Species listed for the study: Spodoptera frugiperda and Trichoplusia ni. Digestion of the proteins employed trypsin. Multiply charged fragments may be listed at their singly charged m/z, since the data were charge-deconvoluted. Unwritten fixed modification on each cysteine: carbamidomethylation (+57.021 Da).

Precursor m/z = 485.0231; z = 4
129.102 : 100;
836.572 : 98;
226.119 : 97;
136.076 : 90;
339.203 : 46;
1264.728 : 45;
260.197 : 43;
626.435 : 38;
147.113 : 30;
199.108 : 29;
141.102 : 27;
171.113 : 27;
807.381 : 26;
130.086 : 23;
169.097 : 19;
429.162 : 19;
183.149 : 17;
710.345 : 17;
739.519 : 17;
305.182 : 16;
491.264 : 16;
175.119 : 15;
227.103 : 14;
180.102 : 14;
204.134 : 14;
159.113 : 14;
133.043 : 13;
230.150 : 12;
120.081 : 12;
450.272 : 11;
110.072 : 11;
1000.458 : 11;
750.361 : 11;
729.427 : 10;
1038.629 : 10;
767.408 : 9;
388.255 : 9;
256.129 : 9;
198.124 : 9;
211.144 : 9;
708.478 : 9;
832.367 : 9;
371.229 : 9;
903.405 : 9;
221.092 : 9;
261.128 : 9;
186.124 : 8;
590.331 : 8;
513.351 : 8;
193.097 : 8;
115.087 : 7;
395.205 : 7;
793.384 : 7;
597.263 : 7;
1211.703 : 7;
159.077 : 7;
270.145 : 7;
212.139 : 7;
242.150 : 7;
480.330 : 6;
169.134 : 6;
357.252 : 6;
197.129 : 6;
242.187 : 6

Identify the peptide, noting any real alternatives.
TPASSTKPESDPLLRPLK
Posterior probability: 99%

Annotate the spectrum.
129.102 y1-H2O; 130.086 y1-NH3; 147.113 y1; 171.113 a2; 199.108 b2; 242.150 a3; 242.187 y2-H2O; 256.129 internal PAS; 260.197 y2; 270.145 b3; 357.252 y3; 429.162 internal PESD; 480.330 internal PLLR; 513.351 y4; 626.435 y5; 739.519 y6; 836.572 y7; 1038.629 y9; 1264.728 y11

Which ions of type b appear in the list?
b2 and b3.

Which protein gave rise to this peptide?
MOG interacting and ectopic P-granules protein 1 (LOC118274644, A0A2H1V2N8, Spodoptera frugiperda), residues 839 to 856.